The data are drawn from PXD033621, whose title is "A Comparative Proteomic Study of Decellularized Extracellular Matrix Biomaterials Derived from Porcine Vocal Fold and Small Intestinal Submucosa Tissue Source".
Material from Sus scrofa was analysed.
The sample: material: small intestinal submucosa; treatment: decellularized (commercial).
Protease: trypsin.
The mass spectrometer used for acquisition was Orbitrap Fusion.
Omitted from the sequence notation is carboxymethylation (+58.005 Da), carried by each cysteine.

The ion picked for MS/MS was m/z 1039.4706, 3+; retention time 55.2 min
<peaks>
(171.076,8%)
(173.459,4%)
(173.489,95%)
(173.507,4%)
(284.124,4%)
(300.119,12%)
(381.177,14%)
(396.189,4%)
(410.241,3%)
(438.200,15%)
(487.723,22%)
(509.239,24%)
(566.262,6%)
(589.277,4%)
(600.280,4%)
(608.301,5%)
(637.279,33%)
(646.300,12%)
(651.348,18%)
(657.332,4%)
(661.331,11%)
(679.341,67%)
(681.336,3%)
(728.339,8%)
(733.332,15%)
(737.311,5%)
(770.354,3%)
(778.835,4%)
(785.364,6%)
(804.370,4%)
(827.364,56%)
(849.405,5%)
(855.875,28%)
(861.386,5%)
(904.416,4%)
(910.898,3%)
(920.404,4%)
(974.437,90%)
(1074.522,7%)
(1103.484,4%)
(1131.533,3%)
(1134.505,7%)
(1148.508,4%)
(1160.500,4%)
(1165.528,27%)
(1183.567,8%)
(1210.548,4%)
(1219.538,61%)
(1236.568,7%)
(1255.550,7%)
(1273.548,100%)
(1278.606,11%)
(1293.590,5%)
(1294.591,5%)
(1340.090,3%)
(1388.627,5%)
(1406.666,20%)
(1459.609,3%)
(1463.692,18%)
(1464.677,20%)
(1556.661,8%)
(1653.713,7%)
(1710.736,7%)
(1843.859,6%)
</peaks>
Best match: GLP[+15.9949]GPP[+15.9949]GAP[+15.9949]GPQGFQGPPGEP[+15.9949]GEP[+15.9949]GASGP[+15.9949]M[+15.9949]GPR
How sure: 30%
Lower-ranked matches: GLP[+15.9949]GPP[+15.9949]GAP[+15.9949]GPQGFQGPPGEP[+15.9949]GEP[+15.9949]GASGPM[+15.9949]GP[+15.9949]R [30%]; GLP[+15.9949]GPP[+15.9949]GAP[+15.9949]GPQGFQGPPGEP[+15.9949]GEP[+15.9949]GASGP[+15.9949]MGP[+15.9949]R [5%]
Matched peaks, taking the likeliest candidate: y5 at 589.277, y6 +G at 646.300, y7 +S at 733.332, y8 +A at 804.370, y9 +G at 861.386, y10 +P[+15.9949] at 974.437, y10²⁺ at 487.723, y11 +E at 1103.484, y12 +G at 1160.500, y13 +P[+15.9949] at 1273.548, y13²⁺ at 637.279, y15 +GE at 1459.609, y16 +P at 1556.661, y16²⁺ at 778.835, y17 +P at 1653.713, y17²⁺ at 827.364, y18 +G at 1710.736, y18²⁺ at 855.875, y23²⁺ at 1134.505, y25²⁺ +P[+15.9949]G at 1219.538, y28²⁺ +P[+15.9949]GA at 1340.090, y29²⁺ +P at 1388.627, b7 at 608.301, b8 +A at 679.341, b10 +P[+15.9949]G at 849.405, b12 +PQ at 1074.522, b13 +G at 1131.533, b14 +F at 1278.606, b15 +Q at 1406.666, b16 +G at 1463.692, b20 at 1843.859, y13-H2O at 1255.550, y19-H2O²⁺ at 910.898, y25-H2O²⁺ at 1210.548, b8-H2O at 661.331, a8 at 651.348, P[+15.9949]G internal at 171.076, PGE internal at 284.124, GEP[+15.9949] internal at 300.119, P[+15.9949]GPP[+15.9949] internal at 381.177, P[+15.9949]GPQ internal at 396.189, P[+15.9949]GPP[+15.9949]G internal at 438.200, P[+15.9949]GPP[+15.9949]GA internal at 509.239, P[+15.9949]GPQGF internal at 600.280